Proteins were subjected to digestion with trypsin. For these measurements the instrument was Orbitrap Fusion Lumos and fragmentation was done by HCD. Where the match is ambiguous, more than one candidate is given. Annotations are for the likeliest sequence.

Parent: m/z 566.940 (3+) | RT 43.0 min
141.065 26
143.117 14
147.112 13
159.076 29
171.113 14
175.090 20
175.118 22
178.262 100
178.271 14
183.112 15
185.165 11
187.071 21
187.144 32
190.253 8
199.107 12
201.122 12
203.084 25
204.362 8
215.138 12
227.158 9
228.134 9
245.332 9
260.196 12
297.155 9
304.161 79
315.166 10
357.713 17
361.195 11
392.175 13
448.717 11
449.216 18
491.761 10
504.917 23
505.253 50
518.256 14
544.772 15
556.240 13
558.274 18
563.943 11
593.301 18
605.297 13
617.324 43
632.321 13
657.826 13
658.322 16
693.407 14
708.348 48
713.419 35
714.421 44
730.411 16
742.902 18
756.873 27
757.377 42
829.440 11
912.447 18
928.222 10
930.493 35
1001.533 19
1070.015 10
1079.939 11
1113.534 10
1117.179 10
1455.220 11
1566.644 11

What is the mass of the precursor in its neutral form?
1697.798 Da, obtained as 3 × (m/z − 1.00728).

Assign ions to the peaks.
175.118,y1 +R
304.161,y2 +E
518.256,y4 +VD
617.324,y5 +V
730.411,y6 +L
593.301,y10^2+
657.826,y11^2+ +E
708.348,y12^2+ +T
756.873,y13^2+ +P
504.917,y13^3+
187.071,b2 +GE
159.076,a2
658.322,y11^2+ isotope
757.377,y13^2+ isotope

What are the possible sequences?
GEPTEGFNHLVVDER (confidence 99%)